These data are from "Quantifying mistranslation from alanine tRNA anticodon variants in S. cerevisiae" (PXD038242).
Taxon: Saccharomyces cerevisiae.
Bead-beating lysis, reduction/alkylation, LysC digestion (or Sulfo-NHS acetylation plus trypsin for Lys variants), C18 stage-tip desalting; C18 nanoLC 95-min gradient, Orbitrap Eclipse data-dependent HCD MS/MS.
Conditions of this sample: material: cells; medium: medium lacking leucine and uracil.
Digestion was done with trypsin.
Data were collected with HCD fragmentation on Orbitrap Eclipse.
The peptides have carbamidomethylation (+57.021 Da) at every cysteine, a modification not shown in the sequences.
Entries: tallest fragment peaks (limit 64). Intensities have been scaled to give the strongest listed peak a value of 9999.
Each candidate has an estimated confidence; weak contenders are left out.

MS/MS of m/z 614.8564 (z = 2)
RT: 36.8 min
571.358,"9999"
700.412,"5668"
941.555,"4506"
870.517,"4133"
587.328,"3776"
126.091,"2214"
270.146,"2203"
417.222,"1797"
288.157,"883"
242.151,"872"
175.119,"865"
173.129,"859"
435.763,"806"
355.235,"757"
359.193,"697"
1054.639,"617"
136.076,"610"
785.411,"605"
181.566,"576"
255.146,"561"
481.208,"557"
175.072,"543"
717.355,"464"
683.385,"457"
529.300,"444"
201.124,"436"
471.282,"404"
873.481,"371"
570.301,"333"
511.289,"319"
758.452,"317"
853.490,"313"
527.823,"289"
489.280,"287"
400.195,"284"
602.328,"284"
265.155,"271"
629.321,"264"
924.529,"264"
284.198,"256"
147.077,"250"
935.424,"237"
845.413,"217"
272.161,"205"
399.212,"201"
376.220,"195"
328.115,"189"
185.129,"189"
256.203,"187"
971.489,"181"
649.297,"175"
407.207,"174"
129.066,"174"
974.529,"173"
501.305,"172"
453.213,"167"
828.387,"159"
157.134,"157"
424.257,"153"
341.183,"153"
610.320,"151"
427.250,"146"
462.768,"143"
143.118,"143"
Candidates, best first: {"SSLAK[Acetyl]LK[Acetyl]QNR": "probable, 90%"}
Modifications: acetylation on K5 and acetylation on K7
Chemical formula: C52H93N17O17
Precursor error: +3.8 ppm
Matched intensity: 68%
Taxon: Saccharomyces cerevisiae
Peak labels:
m/z 700.412: y5
m/z 941.555: y7
m/z 870.517: y6
m/z 587.328: y4
m/z 126.091: imm. K(ac)-NH3
m/z 270.146: b3-H2O
m/z 417.222: y3
m/z 288.157: b3
m/z 242.151: int AK[Acetyl]
m/z 175.119: y1
m/z 173.129: int SL-CO
m/z 435.763: y6++
m/z 355.235: int LAK[Acetyl]
m/z 359.193: b4
m/z 1054.639: y8
m/z 175.072: b2
m/z 683.385: y5-NH3
m/z 529.300: b5
m/z 201.124: int SL
m/z 471.282: y7++
m/z 570.301: y4-NH3
m/z 511.289: b5-H2O
m/z 853.490: y6-NH3
m/z 527.823: y8++
m/z 400.195: y3-NH3
m/z 265.155: b5++
m/z 924.529: y7-NH3
m/z 284.198: int K[Acetyl]L
m/z 147.077: a2
m/z 272.161: int SLA
m/z 399.212: y3-H2O
m/z 185.129: int LA
m/z 256.203: int K[Acetyl]L-CO
m/z 501.305: a5
m/z 157.134: int LA-CO
m/z 341.183: b4-H2O
m/z 427.250: y6-NH3++
m/z 462.768: y7-NH3++
m/z 143.118: imm. K(ac)